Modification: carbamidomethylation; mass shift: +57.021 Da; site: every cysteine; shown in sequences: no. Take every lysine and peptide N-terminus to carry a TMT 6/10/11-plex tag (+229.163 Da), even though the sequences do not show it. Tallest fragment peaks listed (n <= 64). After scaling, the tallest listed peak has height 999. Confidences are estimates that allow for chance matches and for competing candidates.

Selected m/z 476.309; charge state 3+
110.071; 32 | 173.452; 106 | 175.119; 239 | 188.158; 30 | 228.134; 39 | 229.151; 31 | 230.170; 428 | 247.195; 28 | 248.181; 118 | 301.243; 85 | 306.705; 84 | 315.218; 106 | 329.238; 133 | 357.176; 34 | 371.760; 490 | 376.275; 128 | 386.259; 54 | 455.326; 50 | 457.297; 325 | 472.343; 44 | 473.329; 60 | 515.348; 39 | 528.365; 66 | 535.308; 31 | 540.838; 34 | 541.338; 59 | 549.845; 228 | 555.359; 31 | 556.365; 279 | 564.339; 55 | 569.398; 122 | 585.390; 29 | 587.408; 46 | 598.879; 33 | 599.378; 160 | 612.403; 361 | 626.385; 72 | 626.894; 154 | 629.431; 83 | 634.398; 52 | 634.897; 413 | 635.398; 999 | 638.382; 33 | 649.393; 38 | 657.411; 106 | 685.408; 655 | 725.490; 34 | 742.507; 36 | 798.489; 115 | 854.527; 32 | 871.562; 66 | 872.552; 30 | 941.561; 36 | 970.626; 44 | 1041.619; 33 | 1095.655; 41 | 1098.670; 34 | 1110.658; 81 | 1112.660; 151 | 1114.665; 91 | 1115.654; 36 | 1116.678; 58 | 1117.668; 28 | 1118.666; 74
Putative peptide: VQVEIPKR (99%)
Mods: only the fixed ones
Theoretical neutral mass: 1425.9073 Da
Neutral mass: 1425.905 Da
Stretches of unproven order: P6-K7
Matched peaks: 175.119 -> y1; 228.134 -> int. QV; 230.170 -> cleaved tag; 301.243 -> a1; 306.705 -> y3-NH3^2+; 315.218 -> y3^2+; 329.238 -> b1; 357.176 -> int. QVE; 371.760 -> y4^2+; 457.297 -> b2; 515.348 -> y2-NH3; 528.365 -> a3; 540.838 -> y7-H2O^2+; 549.845 -> y7^2+; 556.365 -> b3; 612.403 -> y3-NH3; 629.431 -> y3; 657.411 -> a4; 685.408 -> b4; 725.490 -> y4-NH3; 742.507 -> y4; 798.489 -> b5; 854.527 -> y5-NH3; 871.562 -> y5; 970.626 -> y6

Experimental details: The biological source of the sample is Arabidopsis thaliana. The sample: material: seedling. Protein cleavage by trypsin. Instrument: Q Exactive (fragmentation by HCD).